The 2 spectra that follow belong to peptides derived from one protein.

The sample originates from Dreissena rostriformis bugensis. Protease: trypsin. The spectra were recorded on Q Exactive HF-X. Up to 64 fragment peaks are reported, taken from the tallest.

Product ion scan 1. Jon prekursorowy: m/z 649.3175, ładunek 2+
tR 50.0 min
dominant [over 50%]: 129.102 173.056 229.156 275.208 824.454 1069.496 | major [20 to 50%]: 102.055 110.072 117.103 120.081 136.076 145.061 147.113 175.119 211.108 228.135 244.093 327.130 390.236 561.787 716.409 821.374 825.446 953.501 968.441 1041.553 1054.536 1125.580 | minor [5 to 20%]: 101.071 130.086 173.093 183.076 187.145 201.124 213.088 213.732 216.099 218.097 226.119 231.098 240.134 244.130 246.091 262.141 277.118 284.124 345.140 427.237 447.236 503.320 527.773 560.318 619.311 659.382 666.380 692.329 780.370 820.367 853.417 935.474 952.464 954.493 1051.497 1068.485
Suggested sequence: (+43.01)-EATEGTYIDKK 0.90
Fragment assignments: 147.113 y1 | 275.208 y2 | 390.236 y3 | 503.320 y4 | 666.380 y5 | 824.454 y7 | 953.501 y8 | 1054.536 y9 | 527.773 y9(2+) | 1125.580 y10 | 173.056 b1 | 244.093 b2 | 345.140 b3 | 129.102 y1-H2O | 130.086 y1-NH3 | 935.474 y8-H2O | 327.130 b3-H2O | 145.061 a1 | 216.099 a2 | 102.055 imm E | 136.076 imm Y

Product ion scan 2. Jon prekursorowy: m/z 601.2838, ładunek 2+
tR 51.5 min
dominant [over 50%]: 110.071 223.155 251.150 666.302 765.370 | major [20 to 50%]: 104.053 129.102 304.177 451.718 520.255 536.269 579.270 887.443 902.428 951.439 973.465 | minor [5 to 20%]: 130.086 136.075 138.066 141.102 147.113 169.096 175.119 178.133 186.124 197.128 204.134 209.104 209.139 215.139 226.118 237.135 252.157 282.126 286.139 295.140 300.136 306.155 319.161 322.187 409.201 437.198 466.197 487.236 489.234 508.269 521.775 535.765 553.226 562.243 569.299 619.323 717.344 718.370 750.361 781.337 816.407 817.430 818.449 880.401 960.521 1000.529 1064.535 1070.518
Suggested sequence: MPAHVSPC(+57.02)FR 0.99
Fragment assignments: 175.119 y1 | 322.187 y2 | 579.270 y4 | 666.302 y5 | 765.370 y6 | 902.428 y7 | 451.718 y7(2+) | 973.465 y8 | 487.236 y8(2+) | 1070.518 y9 | 535.765 y9(2+) | 300.136 b3 | 437.198 b4 | 536.269 b5 | 304.177 y2-H2O | 562.243 y4-NH3 | 282.126 b3-H2O | 409.201 a4 | 508.269 a5 | 141.102 PA-CO internal | 169.096 PA internal | 209.104 AH internal | 209.139 HV-CO internal | 237.135 HV internal | 306.155 PAH internal | 104.053 imm M | 110.071 imm H

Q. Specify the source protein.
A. Small ribosomal subunit protein uS17 (DPMN_011404, A0A9D4S2G2, Dreissena polymorpha).

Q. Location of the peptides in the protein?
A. EATEGTYIDKK (60-70), MPAHVSPCFR (120-129).

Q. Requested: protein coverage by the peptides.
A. That is 21 of 169 residues, so 12%.